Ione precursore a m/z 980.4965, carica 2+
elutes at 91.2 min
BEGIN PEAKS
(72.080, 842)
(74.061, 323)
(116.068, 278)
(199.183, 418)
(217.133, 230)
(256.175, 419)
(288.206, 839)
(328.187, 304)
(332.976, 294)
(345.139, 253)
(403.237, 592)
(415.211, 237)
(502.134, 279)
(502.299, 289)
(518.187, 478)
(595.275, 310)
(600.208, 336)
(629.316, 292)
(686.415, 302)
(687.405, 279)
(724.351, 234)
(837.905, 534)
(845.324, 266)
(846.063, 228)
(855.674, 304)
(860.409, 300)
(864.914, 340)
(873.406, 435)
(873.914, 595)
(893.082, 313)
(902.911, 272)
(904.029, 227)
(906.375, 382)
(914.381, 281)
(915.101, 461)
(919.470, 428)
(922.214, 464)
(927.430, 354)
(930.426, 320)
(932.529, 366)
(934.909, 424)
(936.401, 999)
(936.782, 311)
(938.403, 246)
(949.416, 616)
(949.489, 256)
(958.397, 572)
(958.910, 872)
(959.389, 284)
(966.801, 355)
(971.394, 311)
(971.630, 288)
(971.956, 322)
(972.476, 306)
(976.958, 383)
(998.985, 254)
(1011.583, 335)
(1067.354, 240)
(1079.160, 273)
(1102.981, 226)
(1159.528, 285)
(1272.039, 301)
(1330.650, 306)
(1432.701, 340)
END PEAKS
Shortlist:
- TLAENTGM(ox)DPIDALVDLR (0.90)
PTMs: oxidation on M8
Elemental formula: C82H138N22O31S
Calculated monoisotopic mass: 1958.9619 Da
Precursor error: +8.4 ppm
Explained intensity: 30%
Bonds covered: 10 of 17
Neutral mass: 1958.978 Da
Order taken from the database: T1-L2, N5-T6, G7-D9, P10-I11, A13-L14, L17-R18
Fragment annotation: 72.080: imm(V), 74.061: a1, 288.206: y2, 328.187: internal LVD, 345.139: internal ENT, 403.237: y3, 415.211: b4, 502.299: y4, 686.415: y6, 837.905: y15²⁺, 864.914: y16-NH3²⁺, 873.406: y16²⁺, 873.914: y16²⁺ 13C, 971.956: prec-NH3²⁺, 1011.583: y9, 1159.528: b11, 1330.650: y12

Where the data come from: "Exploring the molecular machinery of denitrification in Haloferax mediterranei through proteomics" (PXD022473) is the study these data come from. Organism(s): Haloferax mediterranei ATCC 33500. The sample: strain: R-4 (ATCC 33500); material: membrane fraction (detergent micelles); genotype: wild type; treatment: anaerobic with 50 mM nitrate (denitrifying); time: 6 days anaerobic incubation; medium: 20% salt water with 0.5% yeast extract; extract: Triton X-100 solubilised membrane proteins; method: reversed-phase peptide LC, positive ESI QTOF, Auto MS/MS. Cleavage enzyme: trypsin. Ions fragmented via CID.